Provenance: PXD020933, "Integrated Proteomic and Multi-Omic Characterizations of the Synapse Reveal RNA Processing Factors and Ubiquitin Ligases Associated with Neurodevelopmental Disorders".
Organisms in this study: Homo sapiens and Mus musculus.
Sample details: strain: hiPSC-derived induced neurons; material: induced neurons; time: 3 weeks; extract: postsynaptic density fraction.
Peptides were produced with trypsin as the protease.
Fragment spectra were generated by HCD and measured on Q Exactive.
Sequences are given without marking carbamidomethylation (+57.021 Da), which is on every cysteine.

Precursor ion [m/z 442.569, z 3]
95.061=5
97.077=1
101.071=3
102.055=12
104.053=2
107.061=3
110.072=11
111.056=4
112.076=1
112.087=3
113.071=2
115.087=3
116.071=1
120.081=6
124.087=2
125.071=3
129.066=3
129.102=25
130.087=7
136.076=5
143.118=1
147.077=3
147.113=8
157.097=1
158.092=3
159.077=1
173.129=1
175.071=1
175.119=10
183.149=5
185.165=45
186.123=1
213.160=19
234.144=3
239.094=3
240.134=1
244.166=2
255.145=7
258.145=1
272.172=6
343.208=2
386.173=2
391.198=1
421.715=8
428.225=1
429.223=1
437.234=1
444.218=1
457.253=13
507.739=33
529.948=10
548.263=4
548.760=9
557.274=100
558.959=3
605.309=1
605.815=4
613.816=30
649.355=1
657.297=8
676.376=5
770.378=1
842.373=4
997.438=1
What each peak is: 112.087 [imm(R-NH3)], 129.102 [int VG-CO], 157.097 [int VG], 158.092 [y1-NH3], 175.119 [y1], 185.165 [a2], 213.160 [b2], 255.145 [y2-NH3], 272.172 [y2], 343.208 [y3], 421.715 [y7(2+)], 428.225 [int VGDR], 457.253 [y4], 507.739 [y9(2+)], 548.263 [y10-H2O(2+)], 548.760 [y10-NH3(2+)], 557.274 [y10(2+)], 605.309 [y11-NH3(2+)], 613.816 [y11(2+)], 997.438 [y9-NH3]
Putative IDs:
1. VLVGDRNDNAPR (near certain)
Monoisotopic mass: 1324.6848 Da | Matched intensity: 68% | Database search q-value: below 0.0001 | Precursor neutral mass: 1324.685 Da | Residues the ladder does not order: G4-D5, R6-D8